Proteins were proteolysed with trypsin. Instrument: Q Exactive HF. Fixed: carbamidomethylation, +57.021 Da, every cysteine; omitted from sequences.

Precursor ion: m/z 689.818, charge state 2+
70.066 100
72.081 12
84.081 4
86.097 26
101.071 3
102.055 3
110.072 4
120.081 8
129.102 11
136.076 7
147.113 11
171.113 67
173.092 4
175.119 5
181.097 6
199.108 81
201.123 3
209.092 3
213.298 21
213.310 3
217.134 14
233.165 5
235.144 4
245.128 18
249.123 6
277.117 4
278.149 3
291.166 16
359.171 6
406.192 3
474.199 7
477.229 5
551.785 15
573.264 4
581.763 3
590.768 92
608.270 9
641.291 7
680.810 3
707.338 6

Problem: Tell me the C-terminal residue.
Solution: Lysine, written K.

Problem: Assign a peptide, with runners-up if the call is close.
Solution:
  PTPFNDVMADGSK (0.99)

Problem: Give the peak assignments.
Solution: 70.066: imm P | 590.768: y11^2 | 199.108: b2 | 171.113: a2 | 245.128: int(PF) | 291.166: y3 | 217.134: int(PF-28) | 72.081: imm V | 147.113: y1 | 129.102: y1-18 | 608.270: y6 | 120.081: imm F | 641.291: y12^2 | 474.199: int(PFND) | 359.171: int(PFN) | 707.338: y7 | 181.097: b2-18 | 477.229: y5 | 84.081: imm K-17 | 573.264: int(PFNDV) | 278.149: b3-18 | 406.192: y4 | 581.763: y11-18^2 | 680.810: parent-18^2

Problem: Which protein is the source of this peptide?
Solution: Glucose and ribitol dehydrogenase (CNAG_00984, J9VLN0), residues 37 to 49.

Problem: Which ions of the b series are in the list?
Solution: b2.

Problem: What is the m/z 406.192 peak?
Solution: Assignment for m/z 406.192: y4, i.e. the last 4 residues (DGSK), charge 1+.